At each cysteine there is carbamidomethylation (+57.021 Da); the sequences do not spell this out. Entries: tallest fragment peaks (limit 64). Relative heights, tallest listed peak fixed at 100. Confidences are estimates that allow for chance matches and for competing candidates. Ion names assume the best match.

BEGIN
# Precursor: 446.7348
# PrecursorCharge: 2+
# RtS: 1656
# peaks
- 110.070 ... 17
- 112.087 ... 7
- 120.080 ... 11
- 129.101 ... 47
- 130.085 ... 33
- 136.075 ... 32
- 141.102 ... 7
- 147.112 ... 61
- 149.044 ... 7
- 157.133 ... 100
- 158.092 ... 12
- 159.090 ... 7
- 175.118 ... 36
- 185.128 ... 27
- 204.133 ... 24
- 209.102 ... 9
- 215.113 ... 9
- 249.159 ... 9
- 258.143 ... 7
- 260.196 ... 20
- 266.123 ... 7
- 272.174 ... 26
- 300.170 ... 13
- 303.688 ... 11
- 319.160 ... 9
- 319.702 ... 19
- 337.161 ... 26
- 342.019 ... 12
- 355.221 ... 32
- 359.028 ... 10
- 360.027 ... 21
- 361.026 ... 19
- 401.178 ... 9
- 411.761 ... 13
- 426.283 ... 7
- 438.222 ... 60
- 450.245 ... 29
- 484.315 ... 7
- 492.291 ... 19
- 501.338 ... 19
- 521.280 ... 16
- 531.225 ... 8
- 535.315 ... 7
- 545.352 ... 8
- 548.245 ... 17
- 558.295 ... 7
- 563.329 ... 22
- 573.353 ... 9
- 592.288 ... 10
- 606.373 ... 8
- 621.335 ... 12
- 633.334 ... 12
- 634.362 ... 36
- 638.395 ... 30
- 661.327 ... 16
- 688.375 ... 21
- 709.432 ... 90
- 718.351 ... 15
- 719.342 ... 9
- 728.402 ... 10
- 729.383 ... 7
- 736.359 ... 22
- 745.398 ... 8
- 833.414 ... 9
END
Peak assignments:
438.222: parent-17^2
175.118: y1
736.359: y6
492.291: y4
548.245: b4
661.327: b5
718.351: b6
621.335: y5
633.334: a5
158.092: y1-17
120.080: imm F
215.113: y2-17
719.342: y6-17
401.178: b3
112.087: imm R-17
Likeliest peptide: RDEFLGR
Assignment confidence: 0.99
Elemental formula: C38H61N13O12 | Calculated mass: 891.4563 Da | Mass error: -1.4 ppm | Backbone bonds with an ion: 6 of 6 | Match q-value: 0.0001 | Source protein: Mitochondrial disaggregase (CLPB, Q9H078) | Species: Homo sapiens | Observed mass: 891.455 Da | Order taken from the database: none
Probable co-eluting peptide: AIAHQLIK, 2+, precursor 447.28. Ions: y1 147.112, b2 185.128, y2 260.196, y4 501.338, b5 521.280, b6 634.362, y5 638.395, y6 709.432

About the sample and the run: The sample was obtained from Homo sapiens. Protease for the digest: trypsin. Measurements were performed with Orbitrap Fusion Lumos as the instrument.